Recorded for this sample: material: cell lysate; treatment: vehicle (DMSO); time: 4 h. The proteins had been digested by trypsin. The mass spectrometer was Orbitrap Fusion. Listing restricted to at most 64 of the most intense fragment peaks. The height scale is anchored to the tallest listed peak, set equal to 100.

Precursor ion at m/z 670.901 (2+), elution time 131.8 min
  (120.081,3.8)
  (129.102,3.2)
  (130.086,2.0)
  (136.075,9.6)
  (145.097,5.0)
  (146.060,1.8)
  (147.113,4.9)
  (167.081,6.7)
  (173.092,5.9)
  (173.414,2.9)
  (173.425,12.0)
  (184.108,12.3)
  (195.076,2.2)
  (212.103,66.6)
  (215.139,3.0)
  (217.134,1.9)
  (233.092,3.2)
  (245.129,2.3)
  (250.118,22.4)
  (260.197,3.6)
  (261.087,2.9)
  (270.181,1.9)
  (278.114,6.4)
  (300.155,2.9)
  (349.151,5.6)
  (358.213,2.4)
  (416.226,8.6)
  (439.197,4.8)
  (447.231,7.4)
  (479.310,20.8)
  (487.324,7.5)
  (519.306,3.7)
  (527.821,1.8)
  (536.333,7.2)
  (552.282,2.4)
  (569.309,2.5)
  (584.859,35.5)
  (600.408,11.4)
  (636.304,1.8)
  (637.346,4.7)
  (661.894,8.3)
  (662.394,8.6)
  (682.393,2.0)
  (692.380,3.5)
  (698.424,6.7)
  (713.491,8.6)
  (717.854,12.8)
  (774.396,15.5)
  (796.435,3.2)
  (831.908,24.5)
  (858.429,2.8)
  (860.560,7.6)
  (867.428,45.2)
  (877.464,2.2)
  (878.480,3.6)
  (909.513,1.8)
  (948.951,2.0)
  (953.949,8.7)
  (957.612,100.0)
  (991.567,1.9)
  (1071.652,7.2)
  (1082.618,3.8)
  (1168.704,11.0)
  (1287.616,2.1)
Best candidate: ATPNPFLLNILK (confidence 0.50) / ATPNPFLLNLLK (confidence 0.50)
The sequence fits with Ile and with Leu.
Peak assignments (first sequence): [(120.081, "immonium F"), (129.102, "y1-H2O"), (130.086, "y1-NH3"), (145.097, "a2"), (147.113, "y1"), (173.092, "b2"), (184.108, "int. PN-CO"), (212.103, "int. PN"), (217.134, "int. PF-CO"), (245.129, "int. PF"), (260.197, "y2"), (358.213, "int. PFL"), (479.310, "y8²⁺"), (487.324, "y4"), (527.821, "y9-NH3²⁺"), (536.333, "y9²⁺"), (569.309, "int. PNPFL"), (584.859, "y10²⁺"), (600.408, "y5"), (661.894, "prec-H2O²⁺"), (662.394, "prec-H2O²⁺ isotope"), (682.393, "int. PNPFLL"), (698.424, "int. PFLLNI"), (713.491, "y6"), (860.560, "y7"), (957.612, "y8"), (1071.652, "y9"), (1168.704, "y10")]